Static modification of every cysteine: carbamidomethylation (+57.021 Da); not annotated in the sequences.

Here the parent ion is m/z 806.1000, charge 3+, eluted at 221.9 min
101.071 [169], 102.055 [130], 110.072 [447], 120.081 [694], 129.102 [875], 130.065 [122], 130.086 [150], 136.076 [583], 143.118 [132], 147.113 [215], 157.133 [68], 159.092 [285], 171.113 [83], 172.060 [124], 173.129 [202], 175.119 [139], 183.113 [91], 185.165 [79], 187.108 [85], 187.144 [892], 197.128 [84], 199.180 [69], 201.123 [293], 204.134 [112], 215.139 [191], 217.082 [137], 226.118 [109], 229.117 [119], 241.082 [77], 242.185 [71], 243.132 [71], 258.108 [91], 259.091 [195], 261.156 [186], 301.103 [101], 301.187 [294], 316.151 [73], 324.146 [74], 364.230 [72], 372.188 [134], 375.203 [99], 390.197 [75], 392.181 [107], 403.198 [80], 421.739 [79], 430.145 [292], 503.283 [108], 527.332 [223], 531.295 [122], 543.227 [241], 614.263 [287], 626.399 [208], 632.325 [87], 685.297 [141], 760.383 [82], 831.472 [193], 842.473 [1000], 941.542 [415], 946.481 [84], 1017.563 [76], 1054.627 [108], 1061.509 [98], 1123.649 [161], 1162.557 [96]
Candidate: RISGLVTDVISLTDSVQELENK
Confidence: 99%
PTMs: none
Chemical formula: C103H178N28O38
Matched intensity: 38%
Protein: Inhibitor of nuclear factor kappa-B kinase-interacting protein (IKBIP, Q70UQ0)
Protein positions: 181-202
Taxon: Homo sapiens
Precursor neutral mass: 2415.278 Da
Stretches of unproven order: R1-L5, S11-L12, S15-V16
Fragment assignments:
101.071 [169] [immonium Q], 102.055 [130] [immonium E], 110.072 [447] [unknown], 120.081 [694] [unknown], 129.102 [875] [y1-H2O], 130.065 [122] [unknown], 130.086 [150] [y1-NH3], 136.076 [583] [unknown], 143.118 [132] [unknown], 147.113 [215] [y1], 157.133 [68] [unknown], 159.092 [285] [unknown], 171.113 [83] [unknown], 172.060 [124] [unknown], 173.129 [202] [unknown], 175.119 [139] [unknown], 183.113 [91] [unknown], 185.165 [79] [unknown], 187.108 [85] [unknown], 187.144 [892] [unknown], 197.128 [84] [unknown], 199.180 [69] [unknown], 201.123 [293] [unknown], 204.134 [112] [unknown], 215.139 [191] [unknown], 217.082 [137] [unknown], 226.118 [109] [unknown], 229.117 [119] [unknown], 241.082 [77] [unknown], 242.185 [71] [unknown], 243.132 [71] [unknown], 258.108 [91] [unknown], 259.091 [195] [unknown], 261.156 [186] [y2], 301.103 [101] [unknown], 301.187 [294] [unknown], 316.151 [73] [int VTD], 324.146 [74] [unknown], 364.230 [72] [b7²⁺], 372.188 [134] [y3-H2O], 375.203 [99] [unknown], 390.197 [75] [y3], 392.181 [107] [unknown], 403.198 [80] [unknown], 421.739 [79] [b8²⁺], 430.145 [292] [unknown], 503.283 [108] [y4], 527.332 [223] [b5], 531.295 [122] [unknown], 543.227 [241] [unknown], 614.263 [287] [unknown], 626.399 [208] [b6], 632.325 [87] [y5], 685.297 [141] [unknown], 760.383 [82] [y6], 831.472 [193] [unknown], 842.473 [1000] [b8], 941.542 [415] [b9], 946.481 [84] [y8], 1017.563 [76] [unknown], 1054.627 [108] [b10], 1061.509 [98] [y9], 1123.649 [161] [b11-H2O], 1162.557 [96] [y10]

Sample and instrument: Sample source (organism): Homo sapiens. Conditions of this sample: material: primary fibroblasts; treatment: untreated control; extract: cytoplasmic fraction; method: LC-MS/MS data-dependent, Q Exactive, label-free. Protease: trypsin. How were the ions fragmented? By HCD.